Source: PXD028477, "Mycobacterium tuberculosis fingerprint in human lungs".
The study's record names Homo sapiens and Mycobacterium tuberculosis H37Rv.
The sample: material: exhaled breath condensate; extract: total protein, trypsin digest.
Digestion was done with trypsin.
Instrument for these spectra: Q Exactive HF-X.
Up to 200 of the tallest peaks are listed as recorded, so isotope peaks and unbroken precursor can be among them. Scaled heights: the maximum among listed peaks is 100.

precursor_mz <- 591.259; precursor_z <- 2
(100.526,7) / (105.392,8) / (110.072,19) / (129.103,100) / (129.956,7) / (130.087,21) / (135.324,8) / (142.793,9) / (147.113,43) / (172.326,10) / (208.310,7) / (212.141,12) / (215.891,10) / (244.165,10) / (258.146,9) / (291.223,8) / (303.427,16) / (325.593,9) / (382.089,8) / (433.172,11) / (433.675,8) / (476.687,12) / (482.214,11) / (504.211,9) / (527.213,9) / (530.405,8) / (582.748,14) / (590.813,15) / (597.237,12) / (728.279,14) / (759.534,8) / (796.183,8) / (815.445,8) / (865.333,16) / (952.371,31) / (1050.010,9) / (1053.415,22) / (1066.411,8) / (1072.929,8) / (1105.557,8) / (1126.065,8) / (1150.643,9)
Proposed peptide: KTSHMDC(+119.00)IK, 0.85
Formula: C46H80N14O16S3 | Taxon: Bos taurus | Residues the ladder does not order: C7-I8
Fragment matches: 147.113 y1; 482.214 y3; 597.237 y4; 728.279 y5; 865.333 y6; 433.172 y6 2+; 952.371 y7; 476.687 y7 2+; 1053.415 y8; 527.213 y8 2+; 129.103 y1-H2O; 130.087 y1-NH3; 212.141 b2-H2O; 582.748 precursor-NH3 2+; 110.072 immonium H; 433.675 y6 2+ isotope